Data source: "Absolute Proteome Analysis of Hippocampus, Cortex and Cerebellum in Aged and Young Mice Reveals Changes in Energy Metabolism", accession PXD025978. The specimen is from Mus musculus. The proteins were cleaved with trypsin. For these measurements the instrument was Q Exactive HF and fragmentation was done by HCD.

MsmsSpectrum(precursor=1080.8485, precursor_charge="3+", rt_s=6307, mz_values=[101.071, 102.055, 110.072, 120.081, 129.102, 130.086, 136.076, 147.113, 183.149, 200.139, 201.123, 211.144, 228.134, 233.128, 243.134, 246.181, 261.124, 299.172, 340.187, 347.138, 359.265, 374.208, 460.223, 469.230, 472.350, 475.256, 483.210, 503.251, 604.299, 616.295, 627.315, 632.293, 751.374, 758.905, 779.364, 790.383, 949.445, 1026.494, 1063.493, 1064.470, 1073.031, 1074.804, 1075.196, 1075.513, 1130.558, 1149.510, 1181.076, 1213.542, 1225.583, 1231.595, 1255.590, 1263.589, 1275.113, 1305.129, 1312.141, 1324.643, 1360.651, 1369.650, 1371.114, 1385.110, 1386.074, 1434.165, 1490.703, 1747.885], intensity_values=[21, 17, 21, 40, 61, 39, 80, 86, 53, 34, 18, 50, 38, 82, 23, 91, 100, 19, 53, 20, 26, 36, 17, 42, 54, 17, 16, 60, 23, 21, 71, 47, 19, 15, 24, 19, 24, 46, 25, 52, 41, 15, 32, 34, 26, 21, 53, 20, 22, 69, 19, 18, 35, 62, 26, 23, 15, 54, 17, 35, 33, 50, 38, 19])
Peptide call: YPLEEFTTDNQQEEARCLEEVEDLIVK
Certainty: 95%
Could also be: n/a
Modifications: none; Elemental formula: C140H218N34O52S; Share of listed intensity explained: 70%; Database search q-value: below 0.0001; Protein match: 4-aminobutyrate aminotransferase, mitochondrial (Abat, P61922); Residues: 253-279; Organism: Mus musculus
Fragment ions:
imm Q 101.071
imm E 102.055
imm F 120.081
y1-H2O+ 129.102
y1-NH3+ 130.086
imm Y 136.076
y1+ 147.113
int. PL-CO 183.149
int. PL 211.144
a2+ 233.128
int. LE 243.134
y2+ 246.181
b2+ 261.124
int. PLE 340.187
y3+ 359.265
b3+ 374.208
int. PLEE 469.230
y4+ 472.350
a4+ 475.256
b4+ 503.251
a5+ 604.299
int. PLEEF 616.295
b5+ 632.293
y13++ 758.905
b6+ 779.364
y26+++ 1026.494
y18++ 1073.031
y19++ 1130.558
y20++ 1181.076
b20++ 1213.542
y21++ 1231.595
y22++ 1305.129
y23-H2O++ 1360.651
y23++ 1369.650
b23++ 1385.110
y24++ 1434.165
y25++ 1490.703